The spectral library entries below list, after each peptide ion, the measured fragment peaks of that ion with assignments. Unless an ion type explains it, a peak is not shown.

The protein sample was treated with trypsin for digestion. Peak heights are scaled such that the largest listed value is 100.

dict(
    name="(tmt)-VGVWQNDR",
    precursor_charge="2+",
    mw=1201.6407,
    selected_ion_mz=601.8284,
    masses=[157.108,158.091,159.090,175.118,230.169,301.242,329.236,386.255,457.332,485.325,532.247,593.316,643.412,671.405,718.326,799.461,817.396,874.414,913.513,1028.531],
    heights=[7,13,63,100,56,5,4,7,6,22,6,7,4,17,7,11,5,25,4,17],
    assignment=["y(1)-H2O","y(1)-NH3","Imm-W","y(1)","whole tag","a(1)","b(1)","b(2)","a(3)","b(3)","y(4)","precursor-NH3++","a(4)","b(4)","y(5)","b(5)","y(6)","y(7)","b(6)","b(7)"]
)
How sure: 0.99

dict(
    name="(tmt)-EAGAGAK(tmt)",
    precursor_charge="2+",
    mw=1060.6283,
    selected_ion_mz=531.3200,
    masses=[230.169,257.124,331.216,359.211,376.274,447.312,459.273,487.269,522.314,522.808,575.370,587.333,615.328,658.369,686.365,686.401,703.428],
    heights=[100,3,6,10,5,8,2,9,2,6,8,5,10,2,7,3,12],
    assignment=["whole tag","int(AGAG)","a(1)","b(1)","y(1)","y(2)","a(3)","b(3)","precursor-H2O++","precursor-NH3++","y(4)","a(5)","b(5)","a(6)","b(6)","y(6)-NH3","y(6)"]
)
How sure: 0.85

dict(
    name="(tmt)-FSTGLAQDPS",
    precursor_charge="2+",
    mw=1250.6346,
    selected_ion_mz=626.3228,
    masses=[120.078,185.089,203.102,213.085,230.168,464.271,622.336,707.428,735.417,806.458,906.523,934.508,1049.541],
    heights=[12,24,100,26,33,9,38,9,51,43,12,10,54],
    assignment=["Imm-F","y(2)-H2O","y(2)","int(DP)","whole tag","b(2)","b(4)","a(5)","b(5)","b(6)","a(7)","b(7)","b(8)"]
)
How sure: 0.99

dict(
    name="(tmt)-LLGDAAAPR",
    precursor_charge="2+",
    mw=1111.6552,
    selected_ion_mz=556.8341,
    masses=[112.085,115.086,141.103,143.080,158.091,169.095,173.054,175.117,230.169,255.145,272.172,315.258,343.251,456.335,485.281,628.383,657.328,699.420,742.464,770.412,770.457,841.495],
    heights=[7,12,8,13,43,7,8,70,100,53,13,14,15,9,52,42,23,26,7,35,30,28],
    assignment=["Imm-R-NH3","int(AA-CO)","int(AP-CO)","int(AA)","y(1)-NH3","int(AP)","int(GD)","y(1)","whole tag","y(2)-NH3","y(2)","a(1)","b(1)","b(2)","y(5)","b(4)","y(7)","b(5)","a(6)","y(8)","b(6)","b(7)"]
)
How sure: 0.99